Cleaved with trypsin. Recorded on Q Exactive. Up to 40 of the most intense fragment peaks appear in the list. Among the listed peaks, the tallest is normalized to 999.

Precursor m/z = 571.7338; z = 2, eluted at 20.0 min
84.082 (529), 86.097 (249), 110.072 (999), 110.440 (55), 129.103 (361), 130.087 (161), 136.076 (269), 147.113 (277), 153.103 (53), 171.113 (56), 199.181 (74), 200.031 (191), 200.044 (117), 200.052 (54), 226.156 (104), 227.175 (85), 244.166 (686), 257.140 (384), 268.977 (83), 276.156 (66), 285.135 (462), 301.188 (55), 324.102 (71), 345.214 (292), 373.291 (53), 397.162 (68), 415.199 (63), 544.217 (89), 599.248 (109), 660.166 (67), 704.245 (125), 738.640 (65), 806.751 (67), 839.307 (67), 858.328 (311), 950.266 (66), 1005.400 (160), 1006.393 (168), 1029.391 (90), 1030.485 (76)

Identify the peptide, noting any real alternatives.
HFSGDC(+57.02)YEK
Match probability: 0.99
Other possibilities: n/a

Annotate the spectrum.
84.08 -> imm(K-NH3), 110.07 -> imm(H), 129.10 -> y1-H2O, 130.09 -> y1-NH3, 136.08 -> imm(Y), 147.11 -> y1, 257.14 -> a2, 276.16 -> y2, 285.14 -> b2, 324.10 -> int. C(+57.02)Y, 544.22 -> b5, 599.25 -> y4, 704.25 -> b6, 858.33 -> y7, 1005.40 -> y8

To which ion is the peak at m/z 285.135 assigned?
m/z 285.135 is b2: the first 2 residues (HF), charge 1+.